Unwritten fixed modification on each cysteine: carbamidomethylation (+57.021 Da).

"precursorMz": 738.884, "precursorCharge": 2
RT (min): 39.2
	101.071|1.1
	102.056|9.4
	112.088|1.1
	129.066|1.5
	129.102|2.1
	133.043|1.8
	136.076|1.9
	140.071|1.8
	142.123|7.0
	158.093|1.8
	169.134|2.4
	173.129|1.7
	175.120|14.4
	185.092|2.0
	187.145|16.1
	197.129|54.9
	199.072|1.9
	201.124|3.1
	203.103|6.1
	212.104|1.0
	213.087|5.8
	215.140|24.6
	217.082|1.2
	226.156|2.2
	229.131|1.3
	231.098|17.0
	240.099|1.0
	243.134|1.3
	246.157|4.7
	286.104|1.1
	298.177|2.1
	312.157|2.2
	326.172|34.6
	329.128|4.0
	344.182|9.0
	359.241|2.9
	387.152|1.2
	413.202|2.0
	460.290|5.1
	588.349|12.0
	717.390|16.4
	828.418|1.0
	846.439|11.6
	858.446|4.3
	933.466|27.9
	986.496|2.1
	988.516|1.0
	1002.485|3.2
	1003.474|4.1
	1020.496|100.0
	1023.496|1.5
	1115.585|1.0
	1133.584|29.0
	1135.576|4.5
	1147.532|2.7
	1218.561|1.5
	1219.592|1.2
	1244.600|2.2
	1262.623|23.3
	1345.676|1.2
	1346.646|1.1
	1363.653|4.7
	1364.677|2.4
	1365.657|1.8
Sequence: ITEISSEEQTLAR (almost certain, 99%)
Share of listed intensity explained: 87%
Cleavages seen: 11 of 12
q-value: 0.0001
From protein: Uncharacterized protein (HMPREF9195_00406, A0AA87NSL6)
Precursor neutral mass: 1475.753 Da
Fragment annotation: {"175.120": "y1", "246.157": "y2", "359.241": "y3", "460.290": "y4", "588.349": "y5", "717.390": "y6", "846.439": "y7", "933.466": "y8", "1020.496": "y9", "1133.584": "y10", "1262.623": "y11", "215.140": "b2", "344.182": "b3", "158.093": "y1-NH3", "229.131": "y2-NH3", "828.418": "y7-H2O", "1002.485": "y9-H2O", "1003.474": "y9-NH3", "1345.676": "y12-H2O", "1346.646": "y12-NH3", "197.129": "b2-H2O", "326.172": "b3-H2O", "187.145": "a2", "173.129": "internal IS-CO", "199.072": "internal SE-H2O", "201.124": "internal IS", "203.103": "internal TE-CO", "213.087": "internal TE-H2O", "217.082": "internal SE", "231.098": "internal TE", "243.134": "internal EI", "387.152": "internal EEQ", "101.071": "Q immonium", "102.056": "E immonium", "112.088": "R-NH3 immonium"}

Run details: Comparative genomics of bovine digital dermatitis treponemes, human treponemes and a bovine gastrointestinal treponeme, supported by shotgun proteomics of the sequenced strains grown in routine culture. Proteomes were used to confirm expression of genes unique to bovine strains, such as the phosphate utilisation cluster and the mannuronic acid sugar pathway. Sample conditions: organism: Treponema sp. T19; material: cell pellet. Enzyme used for proteolysis: trypsin. Instrument used: Q Exactive.